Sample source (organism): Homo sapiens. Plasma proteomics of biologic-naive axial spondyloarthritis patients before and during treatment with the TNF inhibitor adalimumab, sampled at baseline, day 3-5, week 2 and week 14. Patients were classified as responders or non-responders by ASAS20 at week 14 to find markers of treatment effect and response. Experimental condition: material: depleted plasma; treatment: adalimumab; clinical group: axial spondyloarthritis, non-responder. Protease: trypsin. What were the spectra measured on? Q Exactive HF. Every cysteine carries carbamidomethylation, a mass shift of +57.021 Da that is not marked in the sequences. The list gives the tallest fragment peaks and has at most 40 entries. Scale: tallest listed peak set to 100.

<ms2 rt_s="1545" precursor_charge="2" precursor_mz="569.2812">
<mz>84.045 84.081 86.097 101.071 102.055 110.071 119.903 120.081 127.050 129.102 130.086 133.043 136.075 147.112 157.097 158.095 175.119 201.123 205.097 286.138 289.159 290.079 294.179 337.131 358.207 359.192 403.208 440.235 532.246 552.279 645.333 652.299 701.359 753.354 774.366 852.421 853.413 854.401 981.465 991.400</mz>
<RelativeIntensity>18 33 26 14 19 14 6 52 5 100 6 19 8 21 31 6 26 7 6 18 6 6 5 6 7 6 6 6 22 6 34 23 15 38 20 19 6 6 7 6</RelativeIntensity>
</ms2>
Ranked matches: {"GVEVTGQYER": 0.99}
PTMs: none
Elemental formula: C48H76N14O18
Error: +1.4 ppm
Backbone bonds with an ion: 5 of 9
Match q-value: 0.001
Source protein: Inter-alpha-trypsin inhibitor heavy chain H4 (ITIH4, Q14624)
Precursor neutral mass: 1136.548 Da
Residues the ladder does not order: G1-V2, G6-E9
Annotated peaks: 84.045: Imm-E-H2O; 101.071: Imm-Q; 102.055: Imm-E; 129.102: a2; 136.075: Imm-Y; 157.097: b2; 158.095: y1-NH3; 175.119: y1; 201.123: int(VT); 286.138: b3; 652.299: y5; 753.354: y6; 852.421: y7; 981.465: y8